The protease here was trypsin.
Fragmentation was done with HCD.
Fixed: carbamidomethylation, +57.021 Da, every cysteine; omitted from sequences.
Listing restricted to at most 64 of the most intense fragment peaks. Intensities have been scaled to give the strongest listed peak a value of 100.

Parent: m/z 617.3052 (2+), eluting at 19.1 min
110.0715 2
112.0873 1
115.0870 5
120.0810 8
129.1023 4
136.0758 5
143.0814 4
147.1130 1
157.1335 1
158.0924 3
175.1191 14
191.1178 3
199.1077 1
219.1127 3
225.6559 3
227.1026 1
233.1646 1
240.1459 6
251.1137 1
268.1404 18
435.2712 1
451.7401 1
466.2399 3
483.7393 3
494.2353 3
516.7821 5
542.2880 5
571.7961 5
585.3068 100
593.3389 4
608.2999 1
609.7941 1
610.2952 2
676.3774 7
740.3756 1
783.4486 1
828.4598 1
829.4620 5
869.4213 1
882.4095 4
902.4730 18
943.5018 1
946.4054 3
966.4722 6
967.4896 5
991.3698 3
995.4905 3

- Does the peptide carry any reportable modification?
  Yes, the peptide carries cyclisation to pyroglutamate on the N-terminus and oxidation on M5.

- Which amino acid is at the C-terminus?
  It is arginine (R).

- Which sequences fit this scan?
  1. (-17.03)-QRPEM(+15.99)GTFLR 0.99

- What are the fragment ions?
  112.0873,immonium R-NH3
120.0810,immonium F
158.0924,y1-NH3
175.1191,y1
240.1459,a2
251.1137,b2-NH3
268.1404,b2
435.2712,y3
451.7401,y8-CH4SO++
466.2399,a4
483.7393,y8++
494.2353,b4
585.3068,p-CH4SO++
593.3389,y5
608.2999,p-H2O++
676.3774,y6-CH4SO
740.3756,y6
869.4213,y7
882.4095,b8-CH4SO
902.4730,y8-CH4SO
946.4054,b8
966.4722,y8
995.4905,b9-CH4SO

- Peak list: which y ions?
  y1, y3, y5, y6, y7 and y8.

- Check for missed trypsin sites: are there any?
  Zero.

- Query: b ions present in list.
  b2, b4 and b8.